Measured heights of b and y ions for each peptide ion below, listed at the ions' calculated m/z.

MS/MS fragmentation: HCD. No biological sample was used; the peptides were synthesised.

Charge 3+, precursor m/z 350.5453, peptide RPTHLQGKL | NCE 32
pico 132.102 intens. 21 y1
pico 246.638 intens. 23 b4++
pico 254.161 intens. 27 b2
pico 260.197 intens. 9 y2
pico 303.180 intens. 9 b5++
pico 317.218 intens. 11 y3
pico 348.214 intens. 1 y6++
pico 355.209 intens. 29 b3
pico 367.209 intens. 16 b6++
pico 395.720 intens. 14 b7++
pico 445.277 intens. 9 y4
pico 459.767 intens. 2 b8++
pico 492.268 intens. 100 b4
pico 558.361 intens. 3 y5
pico 605.352 intens. 31 b5
pico 733.410 intens. 7 b6
pico 790.432 intens. 6 b7

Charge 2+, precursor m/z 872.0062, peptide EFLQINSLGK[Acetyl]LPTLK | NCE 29
pico 147.113 intens. 6 y1
pico 260.197 intens. 9 y2
pico 277.118 intens. 39 b2
pico 361.245 intens. 5 y3
pico 390.202 intens. 14 b3
pico 458.297 intens. 100 y4
pico 518.261 intens. 23 b4
pico 571.381 intens. 29 y5
pico 631.345 intens. 10 b5
pico 677.409 intens. 3 y12++
pico 733.951 intens. 2 y13++
pico 741.487 intens. 7 y6
pico 745.388 intens. 2 b6
pico 798.508 intens. 50 y7
pico 832.420 intens. 3 b7
pico 911.592 intens. 18 y8
pico 945.504 intens. 3 b8
pico 998.624 intens. 29 y9
pico 1112.667 intens. 78 y10
pico 1172.631 intens. 4 b10
pico 1225.751 intens. 42 y11
pico 1285.715 intens. 1 b11
pico 1353.810 intens. 13 y12
pico 1466.894 intens. 3 y13

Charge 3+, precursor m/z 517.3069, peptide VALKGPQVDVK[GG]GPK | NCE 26
pico 147.113 intens. 2 y1
pico 171.113 intens. 22 b2
pico 244.166 intens. 3 y2
pico 284.197 intens. 2 b3
pico 301.187 intens. 11 y3
pico 321.700 intens. 2 y5++
pico 347.716 intens. 9 b7++
pico 379.214 intens. 4 y6++
pico 397.250 intens. 2 b8++
pico 412.292 intens. 1 b4
pico 428.748 intens. 5 y7++
pico 454.764 intens. 6 b9++
pico 469.313 intens. 1 b5
pico 541.304 intens. 1 y9++
pico 543.325 intens. 14 y4
pico 569.814 intens. 9 y10++
pico 625.367 intens. 5 b11++
pico 633.862 intens. 20 y11++
pico 642.393 intens. 11 y5
pico 690.404 intens. 96 y12++
pico 694.425 intens. 17 b7
pico 725.922 intens. 100 y13++
pico 757.420 intens. 30 y6
pico 793.493 intens. 2 b8
pico 856.489 intens. 13 y7
pico 908.520 intens. 5 b9
pico 1007.588 intens. 1 b10
pico 1081.600 intens. 3 y9
pico 1138.621 intens. 10 y10

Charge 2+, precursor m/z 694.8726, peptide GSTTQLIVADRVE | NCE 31
pico 145.061 intens. 2 b2
pico 148.060 intens. 2 y1
pico 246.108 intens. 2 b3
pico 247.129 intens. 3 y2
pico 347.156 intens. 4 b4
pico 403.230 intens. 16 y3
pico 475.215 intens. 6 b5
pico 518.257 intens. 18 y4
pico 521.798 intens. 1 y9++
pico 588.299 intens. 13 b6
pico 589.294 intens. 55 y5
pico 666.362 intens. 3 y12++
pico 688.362 intens. 100 y6
pico 701.383 intens. 5 b7
pico 800.451 intens. 2 b8
pico 801.446 intens. 92 y7
pico 914.531 intens. 59 y8
pico 1042.589 intens. 22 y9
pico 1142.616 intens. 3 b11
pico 1143.637 intens. 9 y10
pico 1244.684 intens. 1 y11

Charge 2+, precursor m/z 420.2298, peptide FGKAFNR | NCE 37
pico 175.119 intens. 17 y1
pico 205.097 intens. 4 b2
pico 289.162 intens. 6 y2
pico 318.185 intens. 4 y5++
pico 346.696 intens. 6 y6++
pico 404.229 intens. 5 b4
pico 436.230 intens. 28 y3
pico 507.267 intens. 100 y4
pico 635.362 intens. 13 y5
pico 692.384 intens. 35 y6

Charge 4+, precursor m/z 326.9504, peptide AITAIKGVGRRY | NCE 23
pico 182.081 intens. 1 y1
pico 185.128 intens. 4 b2
pico 316.863 intens. 3 y8+++
pico 340.542 intens. 10 y9+++
pico 354.201 intens. 9 y6++
pico 374.224 intens. 100 y10+++
pico 406.255 intens. 2 b9++
pico 411.919 intens. 18 y11+++
pico 418.248 intens. 18 y7++
pico 474.791 intens. 35 y8++
pico 510.309 intens. 26 y9++
pico 560.833 intens. 23 y10++

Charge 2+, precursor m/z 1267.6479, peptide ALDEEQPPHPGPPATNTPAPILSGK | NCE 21
pico 291.166 intens. 13 y3
pico 404.250 intens. 22 y4
pico 614.387 intens. 40 y6
pico 685.424 intens. 3 y7
pico 686.299 intens. 17 b6
pico 782.477 intens. 30 y8
pico 827.949 intens. 5 y17++
pico 883.525 intens. 8 y9
pico 925.002 intens. 100 y19++
pico 989.031 intens. 22 y20++
pico 997.568 intens. 3 y10
pico 1017.464 intens. 85 b9
pico 1053.553 intens. 8 y21++
pico 1066.026 intens. 6 b21++
pico 1098.615 intens. 4 y11
pico 1118.074 intens. 59 y22++
pico 1122.568 intens. 9 b22++
pico 1166.084 intens. 16 b23++
pico 1171.538 intens. 10 b11
pico 1175.587 intens. 15 y23++
pico 1194.595 intens. 9 b24++
pico 1232.129 intens. 5 y24++
pico 1363.758 intens. 12 y14
pico 1436.680 intens. 4 b14
pico 1517.832 intens. 70 y16
pico 1751.944 intens. 4 y18
pico 1752.819 intens. 9 b17
pico 1848.997 intens. 9 y19
pico 1920.909 intens. 11 b19

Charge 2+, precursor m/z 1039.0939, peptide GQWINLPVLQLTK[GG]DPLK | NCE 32
pico 147.113 intens. 4 y1
pico 186.087 intens. 18 b2
pico 357.250 intens. 14 y3
pico 372.167 intens. 41 b3
pico 472.277 intens. 5 y4
pico 485.251 intens. 7 b4
pico 599.294 intens. 8 b5
pico 683.409 intens. 3 y11++
pico 712.378 intens. 14 b6
pico 714.414 intens. 8 y5
pico 815.462 intens. 18 y6
pico 928.546 intens. 8 y7
pico 1010.583 intens. 9 y16++
pico 1056.605 intens. 11 y8
pico 1169.689 intens. 14 y9
pico 1268.757 intens. 6 y10
pico 1365.810 intens. 100 y11
pico 1478.894 intens. 12 y12
pico 1592.937 intens. 15 y13
pico 1706.021 intens. 5 y14